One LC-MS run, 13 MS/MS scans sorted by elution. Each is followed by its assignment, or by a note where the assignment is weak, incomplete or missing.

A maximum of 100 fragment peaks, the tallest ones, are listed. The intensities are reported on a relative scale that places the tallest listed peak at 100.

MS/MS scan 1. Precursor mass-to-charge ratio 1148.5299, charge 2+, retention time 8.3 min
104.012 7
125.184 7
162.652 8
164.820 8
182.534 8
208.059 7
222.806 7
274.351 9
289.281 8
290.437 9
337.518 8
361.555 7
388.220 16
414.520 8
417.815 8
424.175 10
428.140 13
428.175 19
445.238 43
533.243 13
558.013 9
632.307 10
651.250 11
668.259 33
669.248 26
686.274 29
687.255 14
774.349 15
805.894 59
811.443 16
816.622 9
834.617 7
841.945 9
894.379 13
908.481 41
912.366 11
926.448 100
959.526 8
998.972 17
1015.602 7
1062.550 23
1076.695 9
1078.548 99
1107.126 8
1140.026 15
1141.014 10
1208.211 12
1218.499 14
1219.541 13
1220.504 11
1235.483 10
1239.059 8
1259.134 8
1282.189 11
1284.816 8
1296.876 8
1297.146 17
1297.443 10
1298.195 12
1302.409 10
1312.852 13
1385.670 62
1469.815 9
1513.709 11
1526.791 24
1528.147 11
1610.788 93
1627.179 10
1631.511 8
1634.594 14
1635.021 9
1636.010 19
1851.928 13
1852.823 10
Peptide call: GENGSP[Oxidation]GAPGAP[Oxidation]GHP[Oxidation]GPP[Oxidation]GPVGPSGK
Certainty: 35%
Labelled peaks: y21 2+ = 926.448, y12 = 1078.548, y18 = 1610.788, y15 = 1385.670, y18 2+ = 805.894, y5 = 445.238, y10 = 908.481, b8-H2O = 668.259, b8 = 686.274, b8-NH3 = 669.248, y4 = 388.220, y9 = 811.443, precursor-NH3 2+ = 1140.026, b14 = 1218.499, y21 = 1851.928, int. PGAP[Oxidation]GH = 533.243, b5-NH3 = 428.140, y17 = 1513.709

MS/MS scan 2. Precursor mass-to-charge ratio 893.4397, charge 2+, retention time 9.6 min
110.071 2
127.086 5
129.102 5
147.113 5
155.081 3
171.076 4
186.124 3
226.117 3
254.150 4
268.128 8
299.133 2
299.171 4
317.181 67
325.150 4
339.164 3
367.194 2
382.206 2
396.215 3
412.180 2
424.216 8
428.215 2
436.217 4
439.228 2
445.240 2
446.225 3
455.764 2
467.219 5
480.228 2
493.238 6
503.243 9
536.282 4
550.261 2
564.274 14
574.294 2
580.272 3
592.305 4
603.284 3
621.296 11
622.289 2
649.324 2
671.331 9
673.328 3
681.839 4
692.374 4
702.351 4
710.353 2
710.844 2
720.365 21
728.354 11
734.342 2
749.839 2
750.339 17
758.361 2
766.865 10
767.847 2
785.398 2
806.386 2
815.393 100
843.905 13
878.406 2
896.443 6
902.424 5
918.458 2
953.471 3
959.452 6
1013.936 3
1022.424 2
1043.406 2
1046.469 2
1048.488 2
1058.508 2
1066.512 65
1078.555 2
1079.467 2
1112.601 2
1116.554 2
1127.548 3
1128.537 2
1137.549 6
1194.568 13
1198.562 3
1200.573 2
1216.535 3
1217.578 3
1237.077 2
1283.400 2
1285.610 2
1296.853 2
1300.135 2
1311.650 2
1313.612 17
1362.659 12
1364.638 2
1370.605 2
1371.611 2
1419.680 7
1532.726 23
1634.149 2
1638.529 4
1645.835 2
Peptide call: VGPP[Oxidation]GPAGAP[Oxidation]GPAGPAGEP[Oxidation]GK
Certainty: 75%
Labelled peaks: y19 2+ = 815.393, y3 = 317.181, y12 = 1066.512, y18 = 1532.726, b9 = 720.365, y14 = 1194.568, y20 2+ = 843.905, y16 = 1362.659, y8 = 728.354, y18 2+ = 766.865, y5 = 503.243, y7 = 671.331, int. GPP[Oxidation] = 268.128, b5 = 424.216, y17 = 1419.680, y10 = 896.443, y13 = 1137.549, int. PP[Oxidation]GPAG = 493.238, int. GP-CO = 127.086, int. P[Oxidation]GPAGA = 467.219, y1 = 147.113, a2 = 129.102, int. PP[Oxidation]GPA = 436.217, a9 = 692.374, y16 2+ = 681.839, b7 = 592.305, y3-H2O = 299.171, int. GPP[Oxidation]G = 325.150, b9-H2O = 702.351, b3 = 254.150, int. P[Oxidation]G = 171.076, y11 = 953.471, int. GP = 155.081, y4 = 446.225, int. GPA = 226.117, y16-NH3 2+ = 673.328, int. P[Oxidation]GPA = 339.164, y2-H2O = 186.124, b8 = 649.324, b4 = 367.194, y17 2+ = 710.353, y4-H2O = 428.215, y19-H2O 2+ = 806.386, int. GAP[Oxidation]G = 299.133, y18-NH3 2+ = 758.361

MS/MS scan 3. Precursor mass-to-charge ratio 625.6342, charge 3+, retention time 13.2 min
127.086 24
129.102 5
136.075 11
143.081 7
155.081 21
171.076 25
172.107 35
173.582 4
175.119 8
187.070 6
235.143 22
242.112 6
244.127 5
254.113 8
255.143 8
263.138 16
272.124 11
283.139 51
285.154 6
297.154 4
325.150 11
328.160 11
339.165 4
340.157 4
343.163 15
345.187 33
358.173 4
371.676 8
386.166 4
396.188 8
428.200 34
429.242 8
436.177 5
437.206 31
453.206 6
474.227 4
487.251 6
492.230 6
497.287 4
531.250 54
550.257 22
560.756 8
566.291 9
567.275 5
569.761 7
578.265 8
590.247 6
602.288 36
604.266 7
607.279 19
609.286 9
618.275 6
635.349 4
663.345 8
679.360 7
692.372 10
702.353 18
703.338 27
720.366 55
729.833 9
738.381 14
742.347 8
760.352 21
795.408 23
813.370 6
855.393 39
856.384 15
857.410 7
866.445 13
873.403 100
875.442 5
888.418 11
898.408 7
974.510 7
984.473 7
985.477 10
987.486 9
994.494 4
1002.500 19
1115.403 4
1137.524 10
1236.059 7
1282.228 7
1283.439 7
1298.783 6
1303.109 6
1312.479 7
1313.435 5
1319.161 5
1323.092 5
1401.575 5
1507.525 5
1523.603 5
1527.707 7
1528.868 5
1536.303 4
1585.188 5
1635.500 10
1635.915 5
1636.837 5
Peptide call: GPP[Oxidation]GPQGLPGQP[Oxidation]GTAGEP[Oxidation]GR
Certainty: 70%
Labelled peaks: y9 = 873.403, b8 = 720.366, y5 = 531.250, int. GPQ = 283.139, y9-H2O = 855.393, y6 = 602.288, y9-H2O 2+ = 428.200, y3 = 345.187, y9 2+ = 437.206, y7 = 703.338, int. P[Oxidation]G = 171.076, a2 = 127.086, b6 = 550.257, y8 = 760.352, b2 = 155.081, b7 = 607.279, b11 = 1002.500, b8-H2O = 702.353, y9-NH3 = 856.384, y7-H2O 2+ = 343.163, int. P[Oxidation]GT = 272.124, b4 = 325.150, y3-NH3 = 328.160, b11-NH3 = 985.477, a8 = 692.372, y12-H2O = 1137.524, int. P[Oxidation]GPQGL = 566.291, int. P[Oxidation]GT-H2O = 254.113, y8-H2O = 742.347, y8-H2O 2+ = 371.676, y1 = 175.119, y12 2+ = 578.265, int. P[Oxidation]GPQ = 396.188, b10-NH3 = 857.410, b11-H2O = 984.473, int. P[Oxidation]G-CO = 143.081, y12-NH3 2+ = 569.761, int. GE = 187.070, int. P[Oxidation]GPQG = 453.206, int. QP[Oxidation] = 242.112, y10-H2O 2+ = 492.230, b7-NH3 = 590.247, a4 = 297.154, y4 = 474.227

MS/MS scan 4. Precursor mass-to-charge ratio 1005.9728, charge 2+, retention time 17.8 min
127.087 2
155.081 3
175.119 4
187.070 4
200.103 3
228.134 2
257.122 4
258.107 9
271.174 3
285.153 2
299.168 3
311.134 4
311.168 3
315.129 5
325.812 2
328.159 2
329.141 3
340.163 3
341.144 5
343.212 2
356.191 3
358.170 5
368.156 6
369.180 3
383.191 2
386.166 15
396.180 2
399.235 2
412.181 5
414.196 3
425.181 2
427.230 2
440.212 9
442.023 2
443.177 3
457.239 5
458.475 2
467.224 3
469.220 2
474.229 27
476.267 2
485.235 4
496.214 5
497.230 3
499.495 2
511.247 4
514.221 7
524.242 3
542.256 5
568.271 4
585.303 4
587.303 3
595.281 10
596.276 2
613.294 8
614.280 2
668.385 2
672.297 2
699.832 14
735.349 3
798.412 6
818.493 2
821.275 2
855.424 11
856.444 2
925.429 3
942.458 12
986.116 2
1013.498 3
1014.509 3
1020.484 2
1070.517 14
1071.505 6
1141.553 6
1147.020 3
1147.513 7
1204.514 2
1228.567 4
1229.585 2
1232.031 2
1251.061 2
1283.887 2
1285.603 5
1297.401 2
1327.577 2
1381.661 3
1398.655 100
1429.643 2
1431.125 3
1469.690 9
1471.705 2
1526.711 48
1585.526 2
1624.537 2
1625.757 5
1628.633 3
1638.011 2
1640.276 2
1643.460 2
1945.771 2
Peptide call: GEAGAVGAP[Oxidation]GSAGASGPGGLP[Oxidation]GER
Certainty: 75%
Labelled peaks: y16 = 1398.655, y18 = 1526.711, y4 = 474.229, b5 = 386.166, y16 2+ = 699.832, y12 = 1070.517, y10 = 942.458, y9 = 855.424, b8-H2O = 595.281, b3 = 258.107, y17 = 1469.690, b8 = 613.294, b5-H2O = 368.156, y13 = 1141.553, y8 = 798.412, b4 = 315.129, a6 = 457.239, b7 = 542.256, a5 = 358.170, y15 = 1285.603, b6 = 485.235, y1 = 175.119, b2 = 187.070, y11 iso1 = 1014.509, y11 = 1013.498, int. AGAV = 299.168, int. AGA = 200.103, int. EAGA = 329.141, y10-NH3 = 925.429, y17 2+ = 735.349, b6-H2O = 467.224, int. GP = 155.081, b7-H2O = 524.242, int. GAV = 228.134, int. GP-CO = 127.087, int. GAVG = 285.153

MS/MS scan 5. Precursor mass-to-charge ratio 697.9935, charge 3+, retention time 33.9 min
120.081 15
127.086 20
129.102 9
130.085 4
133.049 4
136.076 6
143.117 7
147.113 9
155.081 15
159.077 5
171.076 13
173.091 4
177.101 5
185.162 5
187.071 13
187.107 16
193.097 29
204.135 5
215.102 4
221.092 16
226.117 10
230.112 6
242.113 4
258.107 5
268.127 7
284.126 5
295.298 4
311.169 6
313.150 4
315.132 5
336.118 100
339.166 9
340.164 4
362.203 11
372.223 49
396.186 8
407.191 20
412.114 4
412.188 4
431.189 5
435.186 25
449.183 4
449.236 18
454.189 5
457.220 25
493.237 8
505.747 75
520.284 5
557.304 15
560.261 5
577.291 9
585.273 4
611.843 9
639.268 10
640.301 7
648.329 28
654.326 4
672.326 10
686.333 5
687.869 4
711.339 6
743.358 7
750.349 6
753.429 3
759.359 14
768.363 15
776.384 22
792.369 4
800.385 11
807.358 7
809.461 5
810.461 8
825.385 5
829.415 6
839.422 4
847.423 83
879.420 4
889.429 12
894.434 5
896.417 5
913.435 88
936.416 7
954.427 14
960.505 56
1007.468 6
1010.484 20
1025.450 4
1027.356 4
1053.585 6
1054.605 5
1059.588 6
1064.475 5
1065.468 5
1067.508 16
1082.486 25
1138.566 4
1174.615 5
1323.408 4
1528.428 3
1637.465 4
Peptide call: GEAGPP[Oxidation]GPAGFAGPP[Oxidation]GADGQPGAK
Certainty: 60%
Other possibilities: GEAGPPGP[Oxidation]AGFAGPP[Oxidation]GADGQPGAK (confidence 10%)
The fragments leave the site open.
Labelled peaks, taking the likeliest candidate: y10 = 913.435, y11 2+ = 505.747, y4 = 372.223, b13 = 1082.486, y10 2+ = 457.220, y11 = 1010.484, y12 = 1067.508, immonium F = 120.081, y6 = 557.304, b11 = 954.427, b2 = 187.071, y20 2+ = 889.429, y9 = 800.385, y7 = 672.326, int. AGP = 226.117, y1 = 147.113, int. AGPP[Oxidation] = 339.166, y1-H2O = 129.102, int. P[Oxidation]GPAG = 396.186, int. PP[Oxidation]GPAG = 493.237, b10 = 807.358, int. GPP[Oxidation] = 268.127, y8 = 743.358, b11-H2O = 936.416, a3 = 230.112, b12-H2O = 1007.468, b9 = 750.349, y10-NH3 = 896.417, int. PP[Oxidation]GAD = 454.189, a2 = 159.077, b4 = 315.132, b3 = 258.107, b13-H2O = 1064.475, y1-NH3 = 130.085, b12 = 1025.450, int. P[Oxidation]GA = 242.113, y7-H2O = 654.326, b5 = 412.188

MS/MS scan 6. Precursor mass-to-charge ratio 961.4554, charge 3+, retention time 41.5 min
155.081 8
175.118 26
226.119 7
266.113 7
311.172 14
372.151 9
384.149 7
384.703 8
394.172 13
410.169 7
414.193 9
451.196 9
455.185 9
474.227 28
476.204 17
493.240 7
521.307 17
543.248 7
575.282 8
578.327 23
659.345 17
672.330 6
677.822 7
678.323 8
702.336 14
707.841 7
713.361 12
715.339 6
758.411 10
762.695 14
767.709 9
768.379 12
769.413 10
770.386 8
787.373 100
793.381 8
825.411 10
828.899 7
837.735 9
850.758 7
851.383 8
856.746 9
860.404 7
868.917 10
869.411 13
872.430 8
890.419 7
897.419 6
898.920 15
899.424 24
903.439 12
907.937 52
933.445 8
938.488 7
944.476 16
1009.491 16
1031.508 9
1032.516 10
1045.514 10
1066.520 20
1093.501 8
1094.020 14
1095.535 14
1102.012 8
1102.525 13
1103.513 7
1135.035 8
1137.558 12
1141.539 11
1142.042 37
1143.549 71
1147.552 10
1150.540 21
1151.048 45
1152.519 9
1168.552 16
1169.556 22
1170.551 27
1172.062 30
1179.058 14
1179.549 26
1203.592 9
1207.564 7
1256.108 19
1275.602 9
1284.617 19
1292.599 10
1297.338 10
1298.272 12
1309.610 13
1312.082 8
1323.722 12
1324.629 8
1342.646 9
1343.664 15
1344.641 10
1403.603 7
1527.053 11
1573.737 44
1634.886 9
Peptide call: GEQGPAGPP[Oxidation]GFQGLP[Oxidation]GP[Oxidation]SGTTGEVGKP[Oxidation]GER
Certainty: 70%
Labelled peaks: y16 2+ = 787.373, y23 2+ = 1143.549, y16 = 1573.737, y24 2+ = 1172.062, y4 = 474.227, y1 = 175.118, y26 2+ = 1256.108, y27 2+ = 1284.617, y6 = 659.345, y9 = 944.476, y14 2+ = 702.336, b14 = 1309.610, y7 = 758.411, y10 = 1045.514, b14-NH3 = 1292.599, y27-H2O 2+ = 1275.602, y27 3+ = 856.746, y12 = 1203.592, b5-H2O = 451.196, b4 = 372.151, y23-NH3 2+ = 1135.035, y18 2+ = 872.430, int. PAGPP[Oxidation]G = 493.240, int. GPA = 226.119

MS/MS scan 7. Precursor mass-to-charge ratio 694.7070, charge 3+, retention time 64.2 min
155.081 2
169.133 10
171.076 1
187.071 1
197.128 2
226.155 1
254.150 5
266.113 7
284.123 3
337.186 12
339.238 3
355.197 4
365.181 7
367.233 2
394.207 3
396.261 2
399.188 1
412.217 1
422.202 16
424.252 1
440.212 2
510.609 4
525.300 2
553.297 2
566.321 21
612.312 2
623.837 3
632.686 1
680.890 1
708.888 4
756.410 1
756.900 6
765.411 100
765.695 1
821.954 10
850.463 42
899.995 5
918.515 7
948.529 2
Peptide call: EGPVGLP[Oxidation]GIDGRPGPIGPAGPR
Certainty: 40%
Labelled peaks: y16 2+ = 765.411, y18 2+ = 850.463, y12 2+ = 566.321, b5-H2O = 422.202, int. PV-CO = 169.133, y17 2+ = 821.954, b4-H2O = 365.181, y10 = 918.515, b3-H2O = 266.113, y16-NH3 2+ = 756.900, int. GPV = 254.150, y19 2+ = 899.995, y15 2+ = 708.888, y13 2+ = 623.837, b3 = 284.123, b6 = 553.297, int. P[Oxidation]GIDGR = 612.312, int. PV = 197.128, b5 = 440.212, a6 = 525.300, int. PVGL = 367.233, int. GP = 155.081, y20 2+ = 948.529, int. P[Oxidation]GID = 399.188, y20 3+ = 632.686, b2 = 187.071, a5 = 412.217, int. P[Oxidation]G = 171.076

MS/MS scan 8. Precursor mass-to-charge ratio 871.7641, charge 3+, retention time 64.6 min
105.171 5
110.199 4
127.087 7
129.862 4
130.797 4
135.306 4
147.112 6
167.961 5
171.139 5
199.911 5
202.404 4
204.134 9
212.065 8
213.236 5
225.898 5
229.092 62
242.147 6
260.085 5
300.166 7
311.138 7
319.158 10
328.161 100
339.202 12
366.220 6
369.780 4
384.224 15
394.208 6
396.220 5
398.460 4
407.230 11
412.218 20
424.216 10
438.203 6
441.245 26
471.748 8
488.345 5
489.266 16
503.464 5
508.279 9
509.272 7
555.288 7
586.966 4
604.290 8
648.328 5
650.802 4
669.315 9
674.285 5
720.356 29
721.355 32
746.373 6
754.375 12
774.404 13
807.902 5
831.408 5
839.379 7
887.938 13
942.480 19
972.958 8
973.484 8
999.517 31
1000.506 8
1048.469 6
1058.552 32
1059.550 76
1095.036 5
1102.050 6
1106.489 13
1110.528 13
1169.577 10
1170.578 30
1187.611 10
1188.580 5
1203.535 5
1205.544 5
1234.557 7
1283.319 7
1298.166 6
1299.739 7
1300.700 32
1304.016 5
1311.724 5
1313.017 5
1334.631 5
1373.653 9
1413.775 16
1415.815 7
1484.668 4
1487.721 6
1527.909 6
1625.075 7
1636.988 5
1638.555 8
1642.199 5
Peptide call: GPSGLP[Oxidation]GSP[Oxidation]GPP[Oxidation]GPP[Oxidation]GIQGPAGLDGLDGK
Certainty: 35%
Labelled peaks: y11 = 999.517, b5 = 412.218, y10 = 942.480, y5 = 489.266, a5 = 384.224, y19 2+ = 887.938, y12-NH3 = 1110.528, y8 = 774.404, y3 = 319.158, b16 = 1373.653, y2 = 204.134, b8 = 669.315, y10 2+ = 471.748, y6 = 604.290, y12-H2O 2+ = 555.288, b10 = 839.379, a2 = 127.087, y1 = 147.112, b5-H2O = 394.208

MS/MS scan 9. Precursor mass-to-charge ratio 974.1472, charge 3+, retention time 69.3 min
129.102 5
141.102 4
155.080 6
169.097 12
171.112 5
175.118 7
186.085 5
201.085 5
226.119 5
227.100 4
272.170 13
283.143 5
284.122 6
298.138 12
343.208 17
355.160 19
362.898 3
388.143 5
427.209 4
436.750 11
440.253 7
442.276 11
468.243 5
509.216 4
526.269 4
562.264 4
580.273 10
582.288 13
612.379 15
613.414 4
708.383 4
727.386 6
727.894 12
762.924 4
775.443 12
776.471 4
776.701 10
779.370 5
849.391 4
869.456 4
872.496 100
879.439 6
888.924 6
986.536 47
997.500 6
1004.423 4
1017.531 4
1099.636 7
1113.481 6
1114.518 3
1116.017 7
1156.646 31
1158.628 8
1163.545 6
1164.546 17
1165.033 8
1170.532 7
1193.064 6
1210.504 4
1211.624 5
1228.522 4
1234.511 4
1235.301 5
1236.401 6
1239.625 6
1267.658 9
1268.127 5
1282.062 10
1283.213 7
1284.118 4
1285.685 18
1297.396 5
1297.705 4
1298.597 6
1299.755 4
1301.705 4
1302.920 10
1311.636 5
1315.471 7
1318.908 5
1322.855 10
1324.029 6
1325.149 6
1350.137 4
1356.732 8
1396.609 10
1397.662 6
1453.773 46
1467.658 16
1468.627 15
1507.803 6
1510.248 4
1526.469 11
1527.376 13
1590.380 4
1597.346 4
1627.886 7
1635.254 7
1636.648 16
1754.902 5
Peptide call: AGGSN[Deamidated]GGSGNKPQGPEAPAEGLNPYGLVAPR
Certainty: 85%
Labelled peaks: y8 = 872.496, y9 = 986.536, y14 = 1453.773, y11 = 1156.646, int. GPEA = 355.160, y12 = 1285.685, y3 = 343.208, b17 = 1467.658, y6 = 612.379, int. PAEGLN = 582.288, y2 = 272.170, int. AP = 169.097, int. PEA = 298.138, y7 = 775.443, y8 2+ = 436.750, y4 = 442.276, int. PQGPEA = 580.273, b16 = 1396.609, y12-H2O = 1267.658, y13 = 1356.732, y10 = 1099.636, y1 = 175.118, int. GPE = 284.122, y14 2+ = 727.386, int. GP = 155.080, b13 = 1113.481, y15-NH3 = 1507.803, int. PQ = 226.119, b3 = 186.085, int. PAEGL = 468.243, int. EA = 201.085, int. GL = 171.112, b5 = 388.143, int. PE = 227.100, int. AP-CO = 141.102

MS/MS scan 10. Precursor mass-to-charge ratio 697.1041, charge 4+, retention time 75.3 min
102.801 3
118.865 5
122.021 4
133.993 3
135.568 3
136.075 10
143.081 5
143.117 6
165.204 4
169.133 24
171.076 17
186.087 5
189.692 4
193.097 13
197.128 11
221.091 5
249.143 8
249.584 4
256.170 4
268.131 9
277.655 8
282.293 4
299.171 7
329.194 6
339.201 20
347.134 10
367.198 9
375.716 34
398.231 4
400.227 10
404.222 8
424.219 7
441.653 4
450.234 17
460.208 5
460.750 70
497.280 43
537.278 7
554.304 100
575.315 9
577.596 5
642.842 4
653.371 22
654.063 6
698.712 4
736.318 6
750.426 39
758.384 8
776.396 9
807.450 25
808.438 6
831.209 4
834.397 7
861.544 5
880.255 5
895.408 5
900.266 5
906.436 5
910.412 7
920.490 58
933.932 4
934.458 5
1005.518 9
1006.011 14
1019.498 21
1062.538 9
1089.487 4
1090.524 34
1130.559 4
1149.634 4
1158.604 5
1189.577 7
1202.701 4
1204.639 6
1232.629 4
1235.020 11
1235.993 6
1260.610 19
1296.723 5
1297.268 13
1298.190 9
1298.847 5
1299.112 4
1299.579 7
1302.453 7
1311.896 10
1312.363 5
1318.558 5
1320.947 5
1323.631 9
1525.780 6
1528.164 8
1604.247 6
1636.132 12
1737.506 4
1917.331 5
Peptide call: GYSGLQGLP[Oxidation]GLAGLHGDQGAP[Oxidation]GPVGPAGPR
Certainty: 35%
Labelled peaks: y6 = 554.304, y10 2+ = 460.750, y10 = 920.490, y5 = 497.280, y8 = 750.426, y8 2+ = 375.716, y9 = 807.450, int. PV-CO = 169.133, y7 = 653.371, int. P[Oxidation]G = 171.076, y22 2+ iso1 = 1006.011, a2 = 193.097, int. PV = 197.128, y4 = 400.227, immonium Y = 136.075, b4-H2O = 347.134, b8 = 776.396, y22 2+ = 1005.518, y8-NH3 2+ = 367.198, b8-H2O = 758.384, y9 2+ = 404.222, y6 2+ = 277.655, y5 2+ = 249.143, int. GLQ = 299.171, int. P[Oxidation]GPVG = 424.219, y6-NH3 = 537.278, y3 = 329.194, int. QG = 186.087, b2 = 221.091, int. P[Oxidation]G-CO = 143.081

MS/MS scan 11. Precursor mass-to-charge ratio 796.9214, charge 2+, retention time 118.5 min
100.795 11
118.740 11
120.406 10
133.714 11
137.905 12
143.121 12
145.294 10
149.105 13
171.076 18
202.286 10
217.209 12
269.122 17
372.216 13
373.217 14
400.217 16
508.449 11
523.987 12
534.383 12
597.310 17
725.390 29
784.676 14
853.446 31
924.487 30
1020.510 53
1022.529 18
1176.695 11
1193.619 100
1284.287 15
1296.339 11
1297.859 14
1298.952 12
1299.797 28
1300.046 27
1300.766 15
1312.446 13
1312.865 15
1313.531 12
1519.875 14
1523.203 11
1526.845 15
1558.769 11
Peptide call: GATGLP[Oxidation]GVAGAP[Oxidation]GLP[Oxidation]GPR
Certainty: 35%
Labelled peaks: y13 = 1193.619, b13-H2O = 1020.510, y9 = 853.446, y10 = 924.487, y7 = 725.390, y13 2+ = 597.310, b4-H2O = 269.122, b5 = 400.217

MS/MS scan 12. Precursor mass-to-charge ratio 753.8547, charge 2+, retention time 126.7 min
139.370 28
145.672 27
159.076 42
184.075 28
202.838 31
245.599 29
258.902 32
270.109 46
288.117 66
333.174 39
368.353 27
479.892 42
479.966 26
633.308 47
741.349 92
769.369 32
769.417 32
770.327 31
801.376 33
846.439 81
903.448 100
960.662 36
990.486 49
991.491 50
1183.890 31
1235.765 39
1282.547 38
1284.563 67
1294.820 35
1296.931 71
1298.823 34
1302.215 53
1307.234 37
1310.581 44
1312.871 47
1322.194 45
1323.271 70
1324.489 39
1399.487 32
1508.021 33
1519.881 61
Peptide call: TGETGASGPP[Oxidation]GFVGEK
Certainty: 35%
Labelled peaks: y9 = 903.448, y8 = 846.439, b3 = 288.117, y10 iso1 = 991.491, y10 = 990.486, b3-H2O = 270.109, b2 = 159.076, y3 = 333.174

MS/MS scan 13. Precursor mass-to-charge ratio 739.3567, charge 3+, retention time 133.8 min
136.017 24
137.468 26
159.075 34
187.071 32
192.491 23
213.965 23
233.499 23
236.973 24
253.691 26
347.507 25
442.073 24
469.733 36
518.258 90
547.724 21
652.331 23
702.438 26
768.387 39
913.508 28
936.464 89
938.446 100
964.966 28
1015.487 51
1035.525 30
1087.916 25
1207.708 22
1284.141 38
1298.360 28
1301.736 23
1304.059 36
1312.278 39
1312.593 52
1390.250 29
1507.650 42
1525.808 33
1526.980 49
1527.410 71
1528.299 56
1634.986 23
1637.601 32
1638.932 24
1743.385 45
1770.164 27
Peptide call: GETGPAGRP[Oxidation]GEVGPP[Oxidation]GPP[Oxidation]GPAGEK
Certainty: 30%
Labelled peaks: y10 = 938.446, y11 2+ = 518.258, y20 2+ = 936.464, y22 2+ = 1015.487, y8 = 768.387, y10 2+ = 469.733, a2 = 159.075, b2 = 187.071, y11 = 1035.525, y21 2+ = 964.966

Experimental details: Protein cleavage by trypsin. These spectra were measured on LTQ Orbitrap Velos.